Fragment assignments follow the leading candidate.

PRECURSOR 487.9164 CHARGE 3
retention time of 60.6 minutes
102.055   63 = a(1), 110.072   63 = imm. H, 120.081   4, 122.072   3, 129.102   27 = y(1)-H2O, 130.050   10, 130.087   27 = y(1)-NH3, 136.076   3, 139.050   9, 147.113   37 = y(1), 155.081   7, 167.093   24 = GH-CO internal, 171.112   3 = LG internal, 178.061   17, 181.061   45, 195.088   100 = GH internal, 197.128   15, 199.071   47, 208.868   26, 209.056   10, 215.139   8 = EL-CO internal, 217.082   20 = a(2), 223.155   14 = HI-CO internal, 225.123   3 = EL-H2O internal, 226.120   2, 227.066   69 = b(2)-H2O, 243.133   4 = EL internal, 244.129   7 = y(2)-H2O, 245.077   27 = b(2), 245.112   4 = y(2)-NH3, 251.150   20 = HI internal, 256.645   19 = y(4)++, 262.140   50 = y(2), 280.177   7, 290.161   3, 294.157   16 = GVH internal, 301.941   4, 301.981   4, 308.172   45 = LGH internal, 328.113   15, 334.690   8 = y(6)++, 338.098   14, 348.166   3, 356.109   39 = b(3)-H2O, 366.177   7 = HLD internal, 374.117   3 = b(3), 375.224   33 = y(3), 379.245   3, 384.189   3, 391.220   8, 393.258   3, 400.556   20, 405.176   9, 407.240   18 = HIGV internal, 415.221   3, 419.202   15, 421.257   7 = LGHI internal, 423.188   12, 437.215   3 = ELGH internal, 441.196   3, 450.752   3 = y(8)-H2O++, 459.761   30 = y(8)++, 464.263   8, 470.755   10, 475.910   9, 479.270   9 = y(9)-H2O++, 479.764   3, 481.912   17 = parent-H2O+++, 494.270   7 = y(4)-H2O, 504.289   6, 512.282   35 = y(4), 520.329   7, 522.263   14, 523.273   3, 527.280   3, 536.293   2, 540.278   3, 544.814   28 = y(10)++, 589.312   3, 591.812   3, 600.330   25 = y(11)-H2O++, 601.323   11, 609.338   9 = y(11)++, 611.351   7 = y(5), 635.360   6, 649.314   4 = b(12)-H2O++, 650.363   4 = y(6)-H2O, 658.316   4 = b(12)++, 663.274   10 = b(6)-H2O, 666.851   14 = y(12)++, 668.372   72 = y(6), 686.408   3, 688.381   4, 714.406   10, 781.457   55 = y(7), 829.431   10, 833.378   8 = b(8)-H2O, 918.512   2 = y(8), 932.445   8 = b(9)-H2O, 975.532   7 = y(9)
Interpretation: EDELGHIGVHLDK
Certainty: 99%
Alternatives: none
Elemental formula: C63H100N18O22 | Calculated monoisotopic mass: 1460.7260 Da | Intensity explained: 72% | Bonds covered: 12 of 12

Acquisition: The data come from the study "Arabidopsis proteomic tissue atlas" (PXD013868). Sample organism: Arabidopsis thaliana. Conditions of this sample: strain: Columbia-0; genotype: wild type. The proteins underwent trypsin digestion. Peptides were fragmented with HCD and the spectra were recorded on Q Exactive HF.